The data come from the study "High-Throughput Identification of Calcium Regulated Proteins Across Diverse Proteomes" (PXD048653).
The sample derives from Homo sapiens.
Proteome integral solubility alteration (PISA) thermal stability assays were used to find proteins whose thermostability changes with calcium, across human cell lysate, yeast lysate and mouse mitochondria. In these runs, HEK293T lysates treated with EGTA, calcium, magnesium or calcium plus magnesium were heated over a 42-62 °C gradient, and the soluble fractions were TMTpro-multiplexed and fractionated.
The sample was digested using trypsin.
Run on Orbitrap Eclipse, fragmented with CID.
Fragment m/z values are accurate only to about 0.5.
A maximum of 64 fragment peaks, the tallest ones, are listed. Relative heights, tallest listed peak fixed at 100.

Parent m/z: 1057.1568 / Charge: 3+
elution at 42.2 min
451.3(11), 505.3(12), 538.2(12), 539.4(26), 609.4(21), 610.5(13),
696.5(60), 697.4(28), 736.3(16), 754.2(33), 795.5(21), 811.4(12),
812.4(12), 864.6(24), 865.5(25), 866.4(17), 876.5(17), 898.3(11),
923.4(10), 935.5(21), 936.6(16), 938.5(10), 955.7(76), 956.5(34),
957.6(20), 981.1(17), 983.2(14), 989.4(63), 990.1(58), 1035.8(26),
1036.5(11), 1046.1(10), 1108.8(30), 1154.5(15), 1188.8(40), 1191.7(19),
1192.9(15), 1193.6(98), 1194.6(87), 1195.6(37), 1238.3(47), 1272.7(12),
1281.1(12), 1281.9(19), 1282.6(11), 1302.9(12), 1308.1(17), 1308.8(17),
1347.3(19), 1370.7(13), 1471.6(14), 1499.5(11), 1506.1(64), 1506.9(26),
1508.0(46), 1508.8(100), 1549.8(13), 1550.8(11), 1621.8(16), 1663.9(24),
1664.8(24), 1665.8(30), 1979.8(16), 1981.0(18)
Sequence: [+304.2071]-AETEEAEEPEEDGEEHVC[+57.0215]VSASK[+304.2071] (0.99)
Modified residues: a TMTpro tag on the N-terminus, carbamidomethylation on C18 and a TMTpro tag on K23
Precursor error: -1.6 ppm
Cleavages seen: 13 of 22
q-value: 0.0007
Measured neutral mass: 3168.449 Da
Order taken from the database: A1-E2, P9-E11, G13-E15, H16-V17, A21-S22
Fragment annotation:
b8+: 1193.6
b8+ M+1: 1194.6
y6+: 955.7
y15++: 989.4
y4+: 696.5
b15++: 990.1
y6+ M+1: 956.5
y11++: 754.2
y4+ M+1: 697.4
b12+: 1663.9
b5+: 864.6
b12+ M+1: 1664.8
b6+: 935.5
y5+: 795.5
y3+: 609.4
y8+: 1191.7
y12+: 1621.8
b6+ M+1: 936.6
y8+ M+1: 1192.9
b2+: 505.3
b20++: 1281.1
y12++: 811.4
y20++: 1282.6
y1+: 451.3
y6-NH3+: 938.5